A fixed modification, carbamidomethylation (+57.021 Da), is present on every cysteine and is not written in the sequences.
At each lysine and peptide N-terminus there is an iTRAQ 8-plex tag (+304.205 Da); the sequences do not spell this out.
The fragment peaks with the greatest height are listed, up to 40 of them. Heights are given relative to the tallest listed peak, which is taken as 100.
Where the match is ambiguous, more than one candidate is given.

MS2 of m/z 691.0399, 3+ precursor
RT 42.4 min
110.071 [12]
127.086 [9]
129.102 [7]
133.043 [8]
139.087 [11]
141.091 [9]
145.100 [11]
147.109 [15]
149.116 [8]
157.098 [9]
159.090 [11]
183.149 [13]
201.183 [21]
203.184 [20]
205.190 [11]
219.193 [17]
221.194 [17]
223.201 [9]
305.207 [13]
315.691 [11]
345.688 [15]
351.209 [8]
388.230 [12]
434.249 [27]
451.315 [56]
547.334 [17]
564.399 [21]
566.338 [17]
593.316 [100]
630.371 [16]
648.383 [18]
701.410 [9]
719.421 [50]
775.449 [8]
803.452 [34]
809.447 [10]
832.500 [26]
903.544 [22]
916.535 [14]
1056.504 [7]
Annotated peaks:
mz,ion
451.32,y1
566.34,y2
809.45,y4
1056.50,y6
593.32,b3
803.45,b5
916.54,b6
133.04,imm(C(cam))
159.09,imm(W)
Peptide: SSNPIIVSCGWDK (confidence 0.99)
Molecular formula: C77[13C]14H147N23[15N]2O27S
Precursor error: -2.4 ppm
Matched intensity: 35%
Bond coverage: 7 of 12
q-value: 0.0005
Neutral mass: 2070.098 Da

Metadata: The biological source of the sample is Capra hircus. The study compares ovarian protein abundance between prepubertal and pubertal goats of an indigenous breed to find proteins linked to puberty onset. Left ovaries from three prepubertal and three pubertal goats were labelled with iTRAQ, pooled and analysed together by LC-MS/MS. Experimental condition: strain: Anhui white goat; material: ovary; itraq mix: prepubertal and pubertal ovaries. Enzyme used for proteolysis: trypsin. Spectra were acquired on Q Exactive HF.